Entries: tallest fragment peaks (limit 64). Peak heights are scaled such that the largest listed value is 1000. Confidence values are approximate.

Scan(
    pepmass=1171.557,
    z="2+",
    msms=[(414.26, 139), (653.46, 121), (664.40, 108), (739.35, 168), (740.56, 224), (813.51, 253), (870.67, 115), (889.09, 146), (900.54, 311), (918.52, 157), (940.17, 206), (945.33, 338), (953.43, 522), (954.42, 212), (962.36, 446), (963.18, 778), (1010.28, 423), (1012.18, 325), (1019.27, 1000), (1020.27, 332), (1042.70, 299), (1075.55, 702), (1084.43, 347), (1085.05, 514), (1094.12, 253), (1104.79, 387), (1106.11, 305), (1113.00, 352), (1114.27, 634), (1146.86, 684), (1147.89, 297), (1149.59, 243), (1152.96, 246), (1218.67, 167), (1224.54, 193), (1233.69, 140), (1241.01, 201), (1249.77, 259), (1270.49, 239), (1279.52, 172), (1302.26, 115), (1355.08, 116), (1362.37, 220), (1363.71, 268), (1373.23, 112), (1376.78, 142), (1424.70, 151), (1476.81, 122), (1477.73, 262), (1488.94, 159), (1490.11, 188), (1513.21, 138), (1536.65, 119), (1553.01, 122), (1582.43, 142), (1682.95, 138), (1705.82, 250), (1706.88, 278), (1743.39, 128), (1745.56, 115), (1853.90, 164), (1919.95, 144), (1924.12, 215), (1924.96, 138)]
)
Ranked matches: {"NSTSGTIKETDDIDDIFALMGV": 0.99}
Elemental formula: C99H160N24O39S | Monoisotopic mass: 2341.0995 Da | Matched intensity: 23% | Protein's organism: Homo sapiens | Neutral mass: 2341.099 Da
Annotation: b19^2 or b10 at 1019.27, b21^2 at 1113.00, b20^2 at 1084.43, b9-18 at 900.54, b16 13C at 1706.88, b14 at 1477.73, b12 at 1249.77, b16 at 1705.82, b18 at 1924.12, b14^2 at 739.35, b9 at 918.52, y13 at 1424.70, b18 13C at 1924.96

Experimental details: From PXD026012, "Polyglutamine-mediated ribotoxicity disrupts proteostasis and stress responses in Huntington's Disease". Species in the dataset: Homo sapiens and Mus musculus. Recorded for this sample: method: CID, ion trap MS/MS peak list (MaxQuant). Proteins were proteolysed with trypsin. Fragment m/z values are accurate only to about 0.5.